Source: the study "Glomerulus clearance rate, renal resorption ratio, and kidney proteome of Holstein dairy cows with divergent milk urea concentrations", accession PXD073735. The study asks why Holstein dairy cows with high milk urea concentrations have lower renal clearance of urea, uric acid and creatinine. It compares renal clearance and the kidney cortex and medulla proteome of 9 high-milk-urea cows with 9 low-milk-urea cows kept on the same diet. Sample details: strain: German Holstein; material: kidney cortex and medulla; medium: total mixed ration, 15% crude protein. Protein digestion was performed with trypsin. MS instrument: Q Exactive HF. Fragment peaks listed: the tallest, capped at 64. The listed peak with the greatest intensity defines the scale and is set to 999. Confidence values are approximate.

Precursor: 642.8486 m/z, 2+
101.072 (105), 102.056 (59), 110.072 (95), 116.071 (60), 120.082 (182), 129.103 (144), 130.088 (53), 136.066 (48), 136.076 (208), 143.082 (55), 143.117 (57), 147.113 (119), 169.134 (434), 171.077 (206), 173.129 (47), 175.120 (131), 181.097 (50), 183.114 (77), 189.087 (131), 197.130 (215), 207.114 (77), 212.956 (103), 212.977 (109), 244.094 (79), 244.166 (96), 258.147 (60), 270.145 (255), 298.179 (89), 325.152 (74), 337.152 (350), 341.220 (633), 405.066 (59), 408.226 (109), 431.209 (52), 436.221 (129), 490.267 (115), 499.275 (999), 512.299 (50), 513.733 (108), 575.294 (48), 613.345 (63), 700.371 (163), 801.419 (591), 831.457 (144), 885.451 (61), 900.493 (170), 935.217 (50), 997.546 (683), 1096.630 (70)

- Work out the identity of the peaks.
  y1 +R at 175.120; y4 +SHL at 512.299; y5 +T at 613.345; y6 +S at 700.371; y7 +T at 801.419; y8 +V at 900.493; y9 +P at 997.546; y9 2+ at 499.275; y10 +V at 1096.630; b2 +ST at 189.087; y9-H2O 2+ at 490.267; b2-H2O at 171.077; b3-H2O at 270.145; internal-VP-CO at 169.134; internal-VP at 197.130; internal-TVP at 298.179; Imm-H at 110.072

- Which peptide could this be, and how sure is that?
  STVPVTSTSHLR
Posterior probability: 99%

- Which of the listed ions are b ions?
  b2.